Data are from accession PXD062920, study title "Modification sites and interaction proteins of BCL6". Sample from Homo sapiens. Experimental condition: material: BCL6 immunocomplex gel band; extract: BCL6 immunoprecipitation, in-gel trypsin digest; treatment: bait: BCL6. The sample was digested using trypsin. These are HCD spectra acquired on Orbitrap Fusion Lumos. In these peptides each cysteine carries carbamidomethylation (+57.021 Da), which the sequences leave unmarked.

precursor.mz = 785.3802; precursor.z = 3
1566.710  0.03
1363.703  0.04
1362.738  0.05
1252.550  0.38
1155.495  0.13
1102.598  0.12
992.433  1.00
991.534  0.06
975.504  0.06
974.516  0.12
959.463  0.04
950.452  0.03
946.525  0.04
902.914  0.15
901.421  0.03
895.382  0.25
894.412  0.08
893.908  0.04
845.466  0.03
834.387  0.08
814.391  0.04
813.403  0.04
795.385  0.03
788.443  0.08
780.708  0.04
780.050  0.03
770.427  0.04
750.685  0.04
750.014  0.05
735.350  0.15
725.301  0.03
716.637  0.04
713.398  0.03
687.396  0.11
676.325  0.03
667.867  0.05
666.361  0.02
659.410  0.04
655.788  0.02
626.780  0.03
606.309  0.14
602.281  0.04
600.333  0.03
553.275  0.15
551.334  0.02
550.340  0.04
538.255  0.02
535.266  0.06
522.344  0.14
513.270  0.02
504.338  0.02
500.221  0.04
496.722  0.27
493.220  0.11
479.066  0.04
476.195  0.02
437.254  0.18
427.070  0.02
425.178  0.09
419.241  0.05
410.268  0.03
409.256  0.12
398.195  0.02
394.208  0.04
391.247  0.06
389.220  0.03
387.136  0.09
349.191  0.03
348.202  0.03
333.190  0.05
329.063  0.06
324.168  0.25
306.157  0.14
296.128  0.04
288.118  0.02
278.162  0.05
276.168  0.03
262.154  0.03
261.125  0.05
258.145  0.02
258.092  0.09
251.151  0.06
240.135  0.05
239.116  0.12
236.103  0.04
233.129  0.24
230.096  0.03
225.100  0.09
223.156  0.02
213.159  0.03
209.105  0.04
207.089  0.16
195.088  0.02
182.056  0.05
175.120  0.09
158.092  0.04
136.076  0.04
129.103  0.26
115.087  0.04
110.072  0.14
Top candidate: AH[Oxidation]VLIHTGEKPYPCEICGTR 75%
Assignments:
175.120 y1
276.168 y2
333.190 y3
493.220 y4
606.309 y5
735.350 y6
895.382 y7
992.433 y8
496.722 y8++
1155.495 y9
1252.550 y10
626.780 y10++
1566.710 y13
834.387 y14++
902.914 y15++
959.463 y16++
225.100 b2
324.168 b3
437.254 b4
550.340 b5
687.396 b6
788.443 b7
845.466 b8
974.516 b9
1102.598 b10
600.333 b11++
1362.738 b12
158.092 y1-NH3
476.195 y4-NH3
893.908 y15-H2O++
894.412 y15-NH3++
950.452 y16-H2O++
207.089 b2-H2O
306.157 b3-H2O
419.241 b4-H2O
770.427 b7-H2O
409.256 a4
522.344 a5
213.159 int. VL
223.156 int. IH-CO
230.096 int. PC-CO
233.129 int. PY-CO
239.116 int. HT
240.135 int. EK-H2O
251.151 int. IH
258.092 int. PC
258.145 int. EK
261.125 int. PY
387.136 int. PCE
389.220 int. KPY
425.178 int. HTGE
500.221 int. PCEI
110.072 immonium H
136.076 immonium Y